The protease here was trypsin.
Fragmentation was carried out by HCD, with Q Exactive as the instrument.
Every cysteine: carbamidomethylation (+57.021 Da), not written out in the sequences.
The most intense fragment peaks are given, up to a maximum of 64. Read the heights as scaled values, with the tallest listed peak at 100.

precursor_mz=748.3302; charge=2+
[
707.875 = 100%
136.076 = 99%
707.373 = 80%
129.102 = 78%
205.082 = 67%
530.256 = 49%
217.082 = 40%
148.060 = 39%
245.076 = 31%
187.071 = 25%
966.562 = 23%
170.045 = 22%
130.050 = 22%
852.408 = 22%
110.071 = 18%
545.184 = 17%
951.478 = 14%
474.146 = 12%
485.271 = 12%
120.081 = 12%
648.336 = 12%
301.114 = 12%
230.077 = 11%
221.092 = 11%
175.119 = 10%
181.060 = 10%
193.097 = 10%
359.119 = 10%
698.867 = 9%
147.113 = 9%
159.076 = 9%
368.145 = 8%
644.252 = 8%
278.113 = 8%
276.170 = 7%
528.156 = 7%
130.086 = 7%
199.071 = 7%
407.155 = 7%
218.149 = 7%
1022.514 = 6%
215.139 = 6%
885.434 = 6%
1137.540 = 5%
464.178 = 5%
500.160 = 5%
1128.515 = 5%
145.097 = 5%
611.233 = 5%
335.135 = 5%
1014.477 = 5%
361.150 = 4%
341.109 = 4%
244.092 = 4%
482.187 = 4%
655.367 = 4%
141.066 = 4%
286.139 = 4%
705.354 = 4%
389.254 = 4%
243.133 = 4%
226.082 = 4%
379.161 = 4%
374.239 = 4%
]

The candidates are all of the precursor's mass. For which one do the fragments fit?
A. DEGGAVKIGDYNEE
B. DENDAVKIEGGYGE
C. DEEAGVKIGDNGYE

B, peptide DENDAVKIEGGYGE. The counts of b and y ions that match are 4 for A, 17 for B and 6 for C.

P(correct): 99%
Peaks accounted for: 130.05 (y1-18), 136.08 (imm Y), 148.06 (y1), 187.07 (y2-18), 193.10 (internal-GY-28), 205.08 (y2), 215.14 (internal-IE-28), 217.08 (a2), 221.09 (internal-GY), 226.08 (internal-EN-18), 230.08 (internal-ND), 243.13 (internal-IE), 244.09 (internal-EN), 245.08 (b2), 278.11 (internal-GGY), 286.14 (internal-DAV), 301.11 (internal-NDA), 335.14 (internal-GGYG), 341.11 (b3-18), 359.12 (b3), 368.15 (y3), 407.16 (y4-18), 464.18 (y5-18), 474.15 (b4), 482.19 (y5), 528.16 (b5-17), 545.18 (b5), 611.23 (y6), 644.25 (b6), 852.41 (y8), 885.43 (b8), 951.48 (y9), 1014.48 (b9), 1022.51 (y10), 1128.52 (b11), 1137.54 (y11)